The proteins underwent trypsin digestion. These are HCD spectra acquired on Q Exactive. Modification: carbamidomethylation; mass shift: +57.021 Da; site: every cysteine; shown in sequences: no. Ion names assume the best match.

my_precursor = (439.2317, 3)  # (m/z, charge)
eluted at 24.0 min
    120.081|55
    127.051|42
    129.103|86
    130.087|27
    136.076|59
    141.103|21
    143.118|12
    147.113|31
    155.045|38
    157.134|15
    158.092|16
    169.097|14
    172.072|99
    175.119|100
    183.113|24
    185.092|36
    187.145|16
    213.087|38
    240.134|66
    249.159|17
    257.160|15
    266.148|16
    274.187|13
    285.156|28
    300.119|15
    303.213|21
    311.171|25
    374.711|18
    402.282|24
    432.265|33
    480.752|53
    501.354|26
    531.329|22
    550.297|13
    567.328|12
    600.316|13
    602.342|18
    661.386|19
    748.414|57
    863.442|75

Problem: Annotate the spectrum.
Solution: 175.119 [y1]; 303.213 [y2]; 402.282 [y3]; 501.354 [y4]; 661.386 [y5]; 748.414 [y6]; 374.711 [y6(2+)]; 863.442 [y7]; 480.752 [y8(2+)]; 172.072 [b2]; 285.156 [b3]; 158.092 [y1-NH3]; 155.045 [b2-NH3]; 257.160 [a3]; 141.103 [int(AP-CO)]; 169.097 [int(AP)]; 185.092 [int(PD-CO)]; 213.087 [int(PD)]; 300.119 [int(PDS)]

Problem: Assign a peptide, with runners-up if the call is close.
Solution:
1. GNLAPDSCVVKR [near certain, 99%]

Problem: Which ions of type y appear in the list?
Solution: y1, y2, y3, y4, y5, y6, y7 and y8.

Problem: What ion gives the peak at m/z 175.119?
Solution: Assignment for m/z 175.119: y1, i.e. the last residue (R), charge 1+.

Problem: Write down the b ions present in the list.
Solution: b2 and b3.